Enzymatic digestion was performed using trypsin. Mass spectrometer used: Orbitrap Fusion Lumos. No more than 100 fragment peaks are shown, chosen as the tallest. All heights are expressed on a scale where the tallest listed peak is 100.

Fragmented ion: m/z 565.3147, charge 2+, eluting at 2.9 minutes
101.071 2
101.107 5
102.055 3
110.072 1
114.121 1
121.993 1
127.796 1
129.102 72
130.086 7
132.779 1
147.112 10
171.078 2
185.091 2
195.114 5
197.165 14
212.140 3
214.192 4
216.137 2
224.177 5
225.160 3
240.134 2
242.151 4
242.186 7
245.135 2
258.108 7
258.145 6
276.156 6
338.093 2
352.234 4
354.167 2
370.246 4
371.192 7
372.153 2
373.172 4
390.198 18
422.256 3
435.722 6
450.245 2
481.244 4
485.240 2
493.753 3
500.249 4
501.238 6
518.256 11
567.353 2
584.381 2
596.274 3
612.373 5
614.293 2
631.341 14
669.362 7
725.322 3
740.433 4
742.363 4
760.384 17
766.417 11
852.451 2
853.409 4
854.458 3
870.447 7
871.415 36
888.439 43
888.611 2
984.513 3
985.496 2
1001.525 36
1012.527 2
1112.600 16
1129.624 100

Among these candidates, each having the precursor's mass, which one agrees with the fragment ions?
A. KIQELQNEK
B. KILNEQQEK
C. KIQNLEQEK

A - KIQELQNEK. b and y ions matched in the spectrum: 12 for A, 6 for B and 8 for C.

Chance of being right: 99%
Labelled peaks:
imm. Q	101.071
a1	101.107
imm. E	102.055
y1-H2O	129.102
y1-NH3	130.086
y1	147.112
a2	214.192
b2-H2O	224.177
b2-NH3	225.160
internal IQ	242.151
b2	242.186
internal QE	258.108
y2-H2O	258.145
y2	276.156
b3-H2O	352.234
b3	370.246
internal IQE	371.192
internal QNE	372.153
y3-NH3	373.172
y3	390.198
y7-H2O^2+	435.722
y4-H2O	500.249
y4-NH3	501.238
y4	518.256
b5	612.373
y5	631.341
b6	740.433
y6-H2O	742.363
y6	760.384
y7-NH3	871.415
y7	888.439
y8-NH3	984.513
y8	1001.525
p	1129.624